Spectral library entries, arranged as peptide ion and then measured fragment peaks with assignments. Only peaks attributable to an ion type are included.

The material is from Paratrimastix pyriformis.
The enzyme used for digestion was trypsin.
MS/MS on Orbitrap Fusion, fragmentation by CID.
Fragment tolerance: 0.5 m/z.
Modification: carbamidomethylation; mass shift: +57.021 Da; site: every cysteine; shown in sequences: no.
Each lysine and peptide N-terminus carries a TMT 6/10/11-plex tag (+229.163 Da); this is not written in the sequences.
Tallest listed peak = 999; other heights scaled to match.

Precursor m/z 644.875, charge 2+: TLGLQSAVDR
1114.8:522 "b9", 999.6:74 "b8", 958.4:130 "y9", 900.5:147 "b7", 845.3:186 "y8"
788.5:64 "y7", 742.3:79 "b5", 675.4:140 "y6", 636.0:999 "parent-18^2+", 614.2:135 "b4"
547.2:80 "y5", 444.3:122 "b2", 331.3:180 "b1"
Reliability: 0.99